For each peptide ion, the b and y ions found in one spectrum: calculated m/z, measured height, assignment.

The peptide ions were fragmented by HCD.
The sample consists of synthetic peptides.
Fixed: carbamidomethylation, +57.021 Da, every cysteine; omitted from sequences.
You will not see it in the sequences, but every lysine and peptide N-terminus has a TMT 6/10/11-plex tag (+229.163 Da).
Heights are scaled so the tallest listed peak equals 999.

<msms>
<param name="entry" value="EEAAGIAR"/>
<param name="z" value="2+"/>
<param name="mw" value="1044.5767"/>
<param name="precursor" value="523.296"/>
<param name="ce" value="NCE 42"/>
<mz>175.119 246.156 359.213 416.262 487.299 488.255 558.336 559.292 630.330 687.351 800.435</mz>
<intensity>819 70 120 70 80 140 180 230 170 999 190</intensity>
<annotation>"y1" "y2" "b1" "y4" "y5" "b2" "y6" "b3" "b4" "b5" "b6"</annotation>
</msms>

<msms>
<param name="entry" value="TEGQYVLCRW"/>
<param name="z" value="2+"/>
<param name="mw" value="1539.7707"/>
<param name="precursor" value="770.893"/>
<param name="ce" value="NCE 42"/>
<mz>205.097 331.218 361.198 460.260 517.282 521.229 541.266 634.313 645.341 668.848 733.381 808.404 896.445 907.472 1020.556 1024.503 1081.525 1210.567</mz>
<intensity>40 170 80 210 190 50 10 70 999 30 60 739 100 310 80 80 150 60</intensity>
<annotation>"y1" "b1" "y2" "b2" "b3" "y3" "y8++" "y4" "b4" "b9++" "y5" "b5" "y6" "b6" "b7" "y7" "y8" "y9"</annotation>
</msms>

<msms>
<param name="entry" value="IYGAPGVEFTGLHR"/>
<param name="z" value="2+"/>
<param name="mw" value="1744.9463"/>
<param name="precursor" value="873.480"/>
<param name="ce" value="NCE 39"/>
<mz>175.119 312.178 343.254 425.262 482.283 506.318 563.339 634.376 730.399 788.450 887.519 1015.532 1016.561 1112.585 1183.622 1240.643 1321.699 1403.707</mz>
<intensity>879 110 999 50 90 350 629 529 310 90 110 70 200 460 70 230 90 470</intensity>
<annotation>"y1" "y2" "b1" "y3" "y4" "b2" "b3" "b4" "y6" "b6" "b7" "y9" "b8" "y10" "y11" "y12" "b11" "y13"</annotation>
</msms>

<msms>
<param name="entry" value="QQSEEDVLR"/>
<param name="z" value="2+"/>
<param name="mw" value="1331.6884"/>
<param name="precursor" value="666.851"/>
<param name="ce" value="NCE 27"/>
<mz>175.119 358.229 387.271 486.287 502.298 631.341 702.362 831.405 847.416 946.432 975.474 1045.500 1158.584</mz>
<intensity>430 240 999 130 170 150 200 130 100 819 140 200 180</intensity>
<annotation>"y1" "b1" "y3" "b2" "y4" "y5" "b4" "b5" "y7" "b6" "y8" "b7" "b8"</annotation>
</msms>

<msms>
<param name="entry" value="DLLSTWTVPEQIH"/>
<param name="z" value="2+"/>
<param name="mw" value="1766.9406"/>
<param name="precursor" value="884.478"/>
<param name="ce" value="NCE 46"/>
<mz>156.077 269.161 345.197 397.219 458.281 571.365 623.315 658.397 759.445 945.524 1046.572</mz>
<intensity>999 130 519 20 529 460 30 340 300 60 100</intensity>
<annotation>"y1" "y2" "b1" "y3" "b2" "b3" "y5" "b4" "b5" "b6" "b7"</annotation>
</msms>

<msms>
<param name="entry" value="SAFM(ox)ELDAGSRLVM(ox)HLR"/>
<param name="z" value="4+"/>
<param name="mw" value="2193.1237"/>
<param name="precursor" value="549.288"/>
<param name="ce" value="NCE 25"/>
<mz>175.119 388.239 424.228 461.922 514.295 535.308 542.806 553.948 578.324 635.838 682.343 692.380 756.901 811.386 830.419</mz>
<intensity>10 60 20 50 20 340 190 30 280 999 120 230 250 380 10</intensity>
<annotation>"y1" "b2" "y11+++" "y12+++" "y8++" "b3" "y9++" "y14+++" "y10++" "y11++" "b4" "y12++" "y13++" "b5" "y14++"</annotation>
</msms>

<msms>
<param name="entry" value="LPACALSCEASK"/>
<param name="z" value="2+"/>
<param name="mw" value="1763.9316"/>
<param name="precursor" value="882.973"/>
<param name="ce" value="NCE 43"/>
<mz>343.254 376.276 440.307 463.308 511.344 534.345 663.387 671.375 742.412 823.418 855.496 910.450 942.528 1023.534 1094.571 1102.559 1254.602 1325.639 1422.692</mz>
<intensity>999 410 160 400 110 330 130 170 140 150 40 210 30 60 40 20 20 20 30</intensity>
<annotation>"b1" "y1" "b2" "y2" "b3" "y3" "y4" "b4" "b5" "y5" "b6" "y6" "b7" "y7" "y8" "b8" "y9" "y10" "y11"</annotation>
</msms>

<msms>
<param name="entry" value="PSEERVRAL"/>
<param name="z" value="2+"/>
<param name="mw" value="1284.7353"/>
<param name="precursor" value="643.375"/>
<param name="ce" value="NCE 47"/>
<mz>132.102 203.139 359.240 414.255 414.724 458.309 542.309 543.298 614.410 672.340</mz>
<intensity>140 160 330 360 260 380 500 999 290 579</intensity>
<annotation>"y1" "y2" "y3" "b2" "b5++" "y4" "b7++" "b3" "y5" "b4"</annotation>
</msms>

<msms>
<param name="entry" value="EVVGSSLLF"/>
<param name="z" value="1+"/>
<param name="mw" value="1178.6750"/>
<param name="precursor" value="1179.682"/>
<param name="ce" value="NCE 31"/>
<mz>279.170 359.213 458.281 557.350 614.371 701.403 722.408 788.435 901.519 1014.603</mz>
<intensity>20 569 929 849 430 529 20 999 919 709</intensity>
<annotation>"y2" "b1" "b2" "b3" "b4" "b5" "y7" "b6" "b7" "b8"</annotation>
</msms>

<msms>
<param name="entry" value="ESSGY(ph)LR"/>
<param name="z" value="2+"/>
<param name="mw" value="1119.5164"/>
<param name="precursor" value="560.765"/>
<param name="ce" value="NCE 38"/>
<mz>175.119 288.203 359.213 446.245 533.277 588.254 590.298 675.286 762.318 833.328</mz>
<intensity>999 40 380 130 160 80 649 170 460 689</intensity>
<annotation>"y1" "y2" "b1" "b2" "b3" "y4" "b4" "y5" "y6" "b5"</annotation>
</msms>